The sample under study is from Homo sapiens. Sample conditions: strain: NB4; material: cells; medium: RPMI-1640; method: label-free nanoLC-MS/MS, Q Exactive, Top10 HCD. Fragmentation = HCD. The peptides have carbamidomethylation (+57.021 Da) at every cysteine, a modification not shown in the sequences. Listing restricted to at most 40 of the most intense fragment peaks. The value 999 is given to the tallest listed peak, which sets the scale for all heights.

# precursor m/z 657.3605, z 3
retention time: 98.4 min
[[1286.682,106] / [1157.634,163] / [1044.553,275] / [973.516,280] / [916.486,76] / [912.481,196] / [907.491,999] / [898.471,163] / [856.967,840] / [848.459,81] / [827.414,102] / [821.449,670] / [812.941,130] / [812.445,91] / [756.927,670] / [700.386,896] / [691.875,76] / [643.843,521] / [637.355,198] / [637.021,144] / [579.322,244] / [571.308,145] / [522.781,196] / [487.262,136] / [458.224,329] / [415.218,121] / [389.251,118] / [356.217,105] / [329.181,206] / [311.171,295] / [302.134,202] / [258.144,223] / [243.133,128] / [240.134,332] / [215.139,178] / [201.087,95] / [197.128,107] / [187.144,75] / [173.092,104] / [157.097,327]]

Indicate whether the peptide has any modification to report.
Yes, specifically carbamylation on the N-terminus.

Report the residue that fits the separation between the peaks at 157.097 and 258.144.
The two peaks differ by 101.047; this matches threonine (T), residue mass 101.048.

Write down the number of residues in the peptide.
Number of residues: 18.

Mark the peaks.
- y3 +NKK, 389.251
- y8, 916.486
- y9 +G, 973.516
- y9(2+), 487.262
- y10 +A, 1044.553
- y10(2+), 522.781
- y11 +L, 1157.634
- y11(2+), 579.322
- y12 +E, 1286.682
- y12(2+), 643.843
- y13(2+) +L, 700.386
- y14(2+) +I, 756.927
- y15(2+) +E, 821.449
- y16(2+) +A, 856.967
- y17(2+) +T, 907.491
- b1 +[Carbamyl]-L, 157.097
- b2 +T, 258.144
- b3 +A, 329.181
- b4 +E, 458.224
- b5 +I, 571.308
- b17(2+), 912.481
- y13-NH3(2+), 691.875
- y15-H2O(2+), 812.445
- y15-NH3(2+), 812.941
- y16-NH3(2+), 848.459
- b2-H2O, 240.134
- b3-H2O, 311.171
- TA internal, 173.092
- AE internal, 201.087
- EI-CO internal, 215.139
- EI internal, 243.133
- TAE internal, 302.134
- EIL internal, 356.217
- TAEI internal, 415.218

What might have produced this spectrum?
[Carbamyl]-LTAEILELAGNAARDNKK 99%